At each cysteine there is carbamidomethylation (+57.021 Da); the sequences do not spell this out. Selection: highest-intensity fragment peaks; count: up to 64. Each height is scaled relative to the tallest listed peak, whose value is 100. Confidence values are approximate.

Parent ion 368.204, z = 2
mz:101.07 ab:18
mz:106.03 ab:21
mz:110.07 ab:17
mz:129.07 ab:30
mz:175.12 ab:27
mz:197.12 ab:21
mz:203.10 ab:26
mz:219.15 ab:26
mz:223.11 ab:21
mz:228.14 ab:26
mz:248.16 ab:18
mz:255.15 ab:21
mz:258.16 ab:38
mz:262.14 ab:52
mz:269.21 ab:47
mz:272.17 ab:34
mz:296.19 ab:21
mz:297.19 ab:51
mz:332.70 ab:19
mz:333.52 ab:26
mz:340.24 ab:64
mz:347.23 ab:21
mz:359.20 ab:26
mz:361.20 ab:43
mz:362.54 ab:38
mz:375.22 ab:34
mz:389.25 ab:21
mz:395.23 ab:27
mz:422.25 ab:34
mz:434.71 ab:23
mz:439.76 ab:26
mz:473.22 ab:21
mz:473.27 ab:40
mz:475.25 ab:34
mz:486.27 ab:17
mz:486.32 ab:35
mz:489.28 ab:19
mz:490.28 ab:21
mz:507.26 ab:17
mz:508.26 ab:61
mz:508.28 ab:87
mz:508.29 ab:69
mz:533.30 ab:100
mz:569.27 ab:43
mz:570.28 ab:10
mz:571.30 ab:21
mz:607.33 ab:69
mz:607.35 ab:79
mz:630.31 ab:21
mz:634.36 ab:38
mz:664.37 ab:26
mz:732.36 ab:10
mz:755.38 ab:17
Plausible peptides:
* GAVFVDK, 0.90
Mods: none | Formula: C34H54N8O10 | Calculated mass: 734.3963 Da | Explained intensity: 20% | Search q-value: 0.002 | Source protein: Trafficking protein particle complex subunit 12 (TRAPPC12, Q8WVT3) | Species: Homo sapiens | Precursor neutral mass: 734.393 Da
Fragment assignments: a2 = 101.07; b2 = 129.07; b3 = 228.14; y2 = 262.14; precursor-H2O(2+) = 359.20; y3 = 361.20; y4 = 508.28; y5 = 607.35

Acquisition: Organism: Homo sapiens. Protein cleavage by trypsin. Instrument for these spectra: TripleTOF 5600.